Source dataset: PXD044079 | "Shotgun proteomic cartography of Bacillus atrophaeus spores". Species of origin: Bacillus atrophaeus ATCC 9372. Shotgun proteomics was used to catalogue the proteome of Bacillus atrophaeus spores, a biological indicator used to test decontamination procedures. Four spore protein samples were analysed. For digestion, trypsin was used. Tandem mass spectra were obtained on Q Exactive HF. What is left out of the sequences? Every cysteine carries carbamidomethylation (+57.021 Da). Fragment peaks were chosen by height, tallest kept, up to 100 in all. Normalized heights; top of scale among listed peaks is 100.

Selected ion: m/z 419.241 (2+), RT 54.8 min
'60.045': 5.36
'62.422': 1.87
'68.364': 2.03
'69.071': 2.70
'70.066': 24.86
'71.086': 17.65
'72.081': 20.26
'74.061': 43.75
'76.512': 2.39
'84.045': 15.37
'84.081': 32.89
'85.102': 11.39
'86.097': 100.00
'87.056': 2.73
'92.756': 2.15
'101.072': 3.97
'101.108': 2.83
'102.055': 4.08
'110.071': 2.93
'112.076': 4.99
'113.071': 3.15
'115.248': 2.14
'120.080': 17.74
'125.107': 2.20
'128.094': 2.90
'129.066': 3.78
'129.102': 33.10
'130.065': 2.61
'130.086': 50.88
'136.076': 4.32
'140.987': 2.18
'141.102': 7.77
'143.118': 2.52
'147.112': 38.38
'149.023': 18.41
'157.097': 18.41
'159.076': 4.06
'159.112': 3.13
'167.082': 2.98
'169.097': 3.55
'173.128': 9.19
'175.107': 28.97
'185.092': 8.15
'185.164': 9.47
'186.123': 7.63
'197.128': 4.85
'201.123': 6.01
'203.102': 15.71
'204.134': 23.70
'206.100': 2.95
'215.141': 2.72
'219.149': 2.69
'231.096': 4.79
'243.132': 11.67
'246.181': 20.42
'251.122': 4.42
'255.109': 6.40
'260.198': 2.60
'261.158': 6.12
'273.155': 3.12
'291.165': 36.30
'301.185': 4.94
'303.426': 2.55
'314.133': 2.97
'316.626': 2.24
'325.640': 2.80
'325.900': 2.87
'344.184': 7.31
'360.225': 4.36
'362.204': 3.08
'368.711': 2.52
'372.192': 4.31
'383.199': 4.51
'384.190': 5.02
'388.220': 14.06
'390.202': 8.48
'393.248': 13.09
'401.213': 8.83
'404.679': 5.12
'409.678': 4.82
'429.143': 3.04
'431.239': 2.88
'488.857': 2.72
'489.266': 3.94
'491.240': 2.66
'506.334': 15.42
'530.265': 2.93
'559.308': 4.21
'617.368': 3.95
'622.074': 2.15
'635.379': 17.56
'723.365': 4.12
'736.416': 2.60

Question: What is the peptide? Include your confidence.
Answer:
1) TTELFVK (firm)

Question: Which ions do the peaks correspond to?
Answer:
72.081: immonium V
74.061: a1
84.045: immonium E-H2O
84.081: immonium K-NH3
86.097: immonium L/I
101.108: immonium K
102.055: immonium E
120.080: immonium F
129.102: y1-H2O
130.086: y1-NH3
147.112: y1
175.107: a2
185.092: b2-H2O
203.102: b2
231.096: internal TE
243.132: internal EL
246.181: y2
261.158: internal LF
314.133: b3-H2O
344.184: internal TEL
360.225: internal LFV
368.711: y6++
372.192: internal ELF-H2O
390.202: internal ELF
393.248: y3
489.266: internal ELFV
506.334: y4
617.368: y5-H2O
635.379: y5
736.416: y6